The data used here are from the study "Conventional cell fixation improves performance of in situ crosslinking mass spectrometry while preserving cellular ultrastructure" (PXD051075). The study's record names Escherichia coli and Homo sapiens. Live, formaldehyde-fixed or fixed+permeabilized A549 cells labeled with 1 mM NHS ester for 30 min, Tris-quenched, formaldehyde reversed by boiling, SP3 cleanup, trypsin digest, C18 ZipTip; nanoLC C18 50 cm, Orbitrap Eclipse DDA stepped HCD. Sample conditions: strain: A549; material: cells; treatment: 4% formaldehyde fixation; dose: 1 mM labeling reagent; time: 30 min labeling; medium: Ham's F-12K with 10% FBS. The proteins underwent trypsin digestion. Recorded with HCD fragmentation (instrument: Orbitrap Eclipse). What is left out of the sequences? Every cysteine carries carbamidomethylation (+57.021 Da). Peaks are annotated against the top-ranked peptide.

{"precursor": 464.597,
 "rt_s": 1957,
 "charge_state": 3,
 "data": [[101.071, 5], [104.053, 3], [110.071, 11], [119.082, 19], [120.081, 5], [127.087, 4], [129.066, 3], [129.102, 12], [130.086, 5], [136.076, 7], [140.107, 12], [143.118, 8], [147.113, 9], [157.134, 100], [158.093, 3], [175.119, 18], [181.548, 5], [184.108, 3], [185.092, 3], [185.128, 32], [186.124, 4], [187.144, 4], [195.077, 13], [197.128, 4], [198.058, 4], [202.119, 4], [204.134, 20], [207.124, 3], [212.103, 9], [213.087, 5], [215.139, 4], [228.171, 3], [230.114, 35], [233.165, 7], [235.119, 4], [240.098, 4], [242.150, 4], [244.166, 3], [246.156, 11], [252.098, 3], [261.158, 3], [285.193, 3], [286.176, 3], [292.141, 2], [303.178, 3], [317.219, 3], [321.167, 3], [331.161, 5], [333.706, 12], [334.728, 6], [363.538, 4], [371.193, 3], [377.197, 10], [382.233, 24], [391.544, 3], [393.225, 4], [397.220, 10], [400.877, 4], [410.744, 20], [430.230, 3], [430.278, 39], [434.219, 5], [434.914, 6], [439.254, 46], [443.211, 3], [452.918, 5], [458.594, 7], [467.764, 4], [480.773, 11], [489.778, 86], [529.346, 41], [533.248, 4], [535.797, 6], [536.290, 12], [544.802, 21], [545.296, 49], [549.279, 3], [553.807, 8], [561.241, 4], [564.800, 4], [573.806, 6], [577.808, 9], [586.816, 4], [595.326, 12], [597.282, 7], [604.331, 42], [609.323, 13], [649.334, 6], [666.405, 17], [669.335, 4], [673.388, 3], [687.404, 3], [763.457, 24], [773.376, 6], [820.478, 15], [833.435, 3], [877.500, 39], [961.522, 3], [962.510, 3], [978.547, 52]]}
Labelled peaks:
175.119,y(1) +R
246.156,y(2) +A
430.278,y(3) +K[Propionyl]
529.346,y(4) +V
666.405,y(5) +H
333.706,y(5)^2
763.457,y(6) +P
382.233,y(6)^2
820.478,y(7) +G
410.744,y(7)^2
877.500,y(8) +G
439.254,y(8)^2
978.547,y(9) +T
489.778,y(9)^2
553.807,y(10)^2 +Q
604.331,y(11)^2 +T
185.128,b(2) +AL
286.176,b(3) +T
962.510,b(10)
158.093,y(1)-NH3
961.522,y(9)-NH3
480.773,y(9)-H2O^2
544.802,y(10)-H2O^2
545.296,y(10)-NH3^2
595.326,y(11)-H2O^2
157.134,a(2)
458.594,prec-H2O^3
187.144,internal LT-CO
197.128,internal LT-H2O
202.119,internal TQ-CO
207.124,internal PH-CO
212.103,internal GGP
215.139,internal LT
230.114,internal TQ
235.119,internal PH
292.141,internal GPH
331.161,internal TQT
101.071,imm Q
110.071,imm H
Rank 1: ALTQTGGPHVK[Propionyl]AR 90%
PTMs: propionylation on K11
Chemical formula: C60H102N20O18
Matched intensity: 70%
Bonds covered: 11 of 12
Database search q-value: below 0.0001
Protein match: Filamin-A (FLNA, P21333)
Residues: 1284-1296
Organism: Homo sapiens